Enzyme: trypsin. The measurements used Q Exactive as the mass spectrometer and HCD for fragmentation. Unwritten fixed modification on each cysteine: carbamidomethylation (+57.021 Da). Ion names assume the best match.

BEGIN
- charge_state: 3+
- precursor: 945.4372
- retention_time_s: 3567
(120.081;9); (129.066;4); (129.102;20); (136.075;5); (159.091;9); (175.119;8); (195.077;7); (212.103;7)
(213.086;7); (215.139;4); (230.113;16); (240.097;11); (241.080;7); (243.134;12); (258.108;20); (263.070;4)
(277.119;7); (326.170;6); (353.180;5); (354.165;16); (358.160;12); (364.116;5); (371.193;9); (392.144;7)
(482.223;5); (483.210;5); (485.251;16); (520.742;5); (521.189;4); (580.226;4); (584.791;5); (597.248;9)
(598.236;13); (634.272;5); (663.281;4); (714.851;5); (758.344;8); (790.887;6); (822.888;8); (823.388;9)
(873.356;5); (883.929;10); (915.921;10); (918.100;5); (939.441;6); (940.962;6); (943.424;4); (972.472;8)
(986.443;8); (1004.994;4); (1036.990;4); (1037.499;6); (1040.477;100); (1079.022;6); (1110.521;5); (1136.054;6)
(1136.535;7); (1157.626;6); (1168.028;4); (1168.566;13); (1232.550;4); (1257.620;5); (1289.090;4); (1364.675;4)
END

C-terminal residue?
R = arginine.

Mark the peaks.
175.12 (y1+ +R), 485.25 (y3+ +FY), 243.13 (y3++), 758.34 (y6+ +GTD), 943.42 (y8+ +GQ), 1040.48 (y9+ +P), 520.74 (y9++), 1168.57 (y10+ +K), 584.79 (y10++), 714.85 (y12++ +M(+15.99)L), 822.89 (y14++ +TD), 915.92 (y15++ +W), 972.47 (y16++ +L), 1036.99 (y17++ +E), 1110.52 (y18++ +F), 1168.03 (y19++ +D), 1232.55 (y20++ +E), 1289.09 (y21++ +L), 258.11 (b2+ +QE), 371.19 (b3+ +L), 790.89 (y14-CH4SO++), 883.93 (y15-CH4SO++), 1004.99 (y17-CH4SO++), 240.10 (b2-H2O+), 241.08 (b2-NH3+), 353.18 (b3-H2O+), 354.17 (b3-NH3+), 482.22 (b4-H2O+), 483.21 (b4-NH3+), 597.25 (b5-H2O+), 598.24 (b5-NH3+), 873.36 (b7-H2O+), 986.44 (b8-H2O+), 230.11 (a2+), 939.44 (p-H2O+++), 263.07 (internal DM(+15.99)), 277.12 (internal FE), 358.16 (internal LED), 364.12 (internal TDM(+15.99)), 392.14 (internal EDF), 521.19 (internal EDFE), 120.08 (imm(F)), 136.08 (imm(Y)), 159.09 (imm(W)), 823.39 (y14++ M+1), 1037.50 (y17++ M+1)

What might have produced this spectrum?
QELEDFELWTDM(+15.99)LKPGQGTDFYR
Match confidence: confident, 99%

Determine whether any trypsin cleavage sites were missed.
The peptide contains none.

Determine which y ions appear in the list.
y1, y3, y6, y8, y9, y10, y12, y14, y15, y16, y17, y18, y19, y20 and y21.

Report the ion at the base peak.
The annotation at m/z 1040.477 is y9+, which stands for the last 9 residues (PGQGTDFYR), charge 1+.

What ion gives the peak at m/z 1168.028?
Assignment for m/z 1168.028: y19++, i.e. the last 19 residues (DFELWTDMLKPGQGTDFYR), charge 2+.